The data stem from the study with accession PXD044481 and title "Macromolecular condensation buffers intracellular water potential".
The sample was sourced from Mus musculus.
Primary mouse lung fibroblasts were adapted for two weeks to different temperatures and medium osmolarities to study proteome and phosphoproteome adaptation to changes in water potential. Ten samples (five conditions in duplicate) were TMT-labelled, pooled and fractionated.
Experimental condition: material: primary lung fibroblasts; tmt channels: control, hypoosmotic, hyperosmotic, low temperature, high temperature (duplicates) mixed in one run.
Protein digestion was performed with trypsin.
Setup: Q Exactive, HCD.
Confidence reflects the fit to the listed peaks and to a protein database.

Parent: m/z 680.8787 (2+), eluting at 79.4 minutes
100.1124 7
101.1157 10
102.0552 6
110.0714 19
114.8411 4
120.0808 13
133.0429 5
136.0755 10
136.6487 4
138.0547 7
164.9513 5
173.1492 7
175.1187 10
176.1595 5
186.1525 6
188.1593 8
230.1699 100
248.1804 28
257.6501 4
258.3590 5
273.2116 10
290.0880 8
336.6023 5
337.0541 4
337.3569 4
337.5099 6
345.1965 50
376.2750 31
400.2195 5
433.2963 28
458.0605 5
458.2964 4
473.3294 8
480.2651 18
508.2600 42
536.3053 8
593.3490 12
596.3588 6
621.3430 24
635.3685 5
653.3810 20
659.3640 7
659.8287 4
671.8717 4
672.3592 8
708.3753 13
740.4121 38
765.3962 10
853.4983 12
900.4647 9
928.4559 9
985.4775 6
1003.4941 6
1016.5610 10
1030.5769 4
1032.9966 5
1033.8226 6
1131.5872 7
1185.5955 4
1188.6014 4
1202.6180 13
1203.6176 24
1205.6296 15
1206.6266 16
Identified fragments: {"376.2750": "y1", "433.2963": "y2", "596.3588": "y3", "653.3810": "y4", "740.4121": "y5", "853.4983": "y6", "1016.5610": "y7", "345.1965": "b1", "508.2600": "b2", "621.3430": "b3", "708.3753": "b4", "765.3962": "b5", "928.4559": "b6", "985.4775": "b7", "635.3685": "y4-H2O", "480.2651": "a2", "593.3490": "a3", "900.4647": "a6", "671.8717": "prec-H2O^2+", "672.3592": "prec-NH3^2+", "136.0755": "imm(Y)", "230.1699": "tag ion"}
Rank 1: [TMT6plex]-DYISGYGK[TMT6plex] (very strong)
Calculated mass: 1359.7440 Da; Cleavages seen: 7 of 7; Protein match: Ectonucleotide pyrophosphatase/phosphodiesterase family member 3 (Enpp3, Q6DYE8); Position in protein: 629-636